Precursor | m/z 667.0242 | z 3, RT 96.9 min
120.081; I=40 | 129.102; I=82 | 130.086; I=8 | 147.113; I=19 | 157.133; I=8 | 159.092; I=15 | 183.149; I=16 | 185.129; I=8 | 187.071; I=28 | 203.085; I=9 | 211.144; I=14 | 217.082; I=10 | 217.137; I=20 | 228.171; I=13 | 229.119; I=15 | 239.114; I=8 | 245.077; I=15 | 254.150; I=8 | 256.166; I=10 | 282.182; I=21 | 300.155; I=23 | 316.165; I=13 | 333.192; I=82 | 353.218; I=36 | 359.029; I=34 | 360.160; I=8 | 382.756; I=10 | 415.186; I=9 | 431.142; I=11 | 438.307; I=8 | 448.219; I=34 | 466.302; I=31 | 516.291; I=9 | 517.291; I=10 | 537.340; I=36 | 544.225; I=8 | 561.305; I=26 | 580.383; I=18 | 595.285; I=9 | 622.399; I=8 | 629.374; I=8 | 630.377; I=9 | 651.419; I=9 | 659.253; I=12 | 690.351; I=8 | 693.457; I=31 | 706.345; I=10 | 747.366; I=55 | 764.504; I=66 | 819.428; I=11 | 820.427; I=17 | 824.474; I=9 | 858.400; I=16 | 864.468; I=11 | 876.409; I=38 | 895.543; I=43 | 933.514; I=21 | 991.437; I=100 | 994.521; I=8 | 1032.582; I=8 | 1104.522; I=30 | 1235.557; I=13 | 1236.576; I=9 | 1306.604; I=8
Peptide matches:
- VKPLAALAMIDEGELDWK: firm
Intensity explained: 74%
Backbone bonds with an ion: 14 of 17
Residues whose order the peaks leave open: V1-K2, P3-L4
Peak annotations: 129.10 is y(1)-H2O, 130.09 is y(1)-NH3, 147.11 is y(1), 157.13 is internal-LA-CO, 159.09 is imm. W, 185.13 is internal-LA, 187.07 is internal-EG, 203.09 is internal-AM, 211.14 is b(2)-NH3, 217.08 is internal-DE-CO, 228.17 is b(2), 229.12 is internal-ID, 245.08 is internal-DE, 256.17 is internal-LAA, 282.18 is b(6)-NH3^2, 300.16 is internal-GEL, 316.17 is y(2)-NH3, 333.19 is y(2), 353.22 is internal-PLAA, 360.16 is internal-MID, 382.76 is b(8)^2, 415.19 is internal-IDEG, 431.14 is internal-DEGE, 438.31 is b(4), 448.22 is y(3), 466.30 is internal-PLAAL, 537.34 is internal-PLAALA, 561.31 is y(4), 580.38 is b(6), 690.35 is y(5), 747.37 is y(6), 764.50 is b(8), 858.40 is y(7)-H2O, 876.41 is y(7), 895.54 is b(9), 991.44 is y(8), 1104.52 is y(9), 1235.56 is y(10), 1306.60 is y(11)

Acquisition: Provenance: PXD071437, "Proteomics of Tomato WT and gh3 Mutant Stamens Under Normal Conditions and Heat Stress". Taxon: Solanum lycopersicum. Experimental condition: strain: Micro-Tom; material: stamens from 10 mm floral buds. Proteolytic enzyme: trypsin. Instrument used: Q Exactive.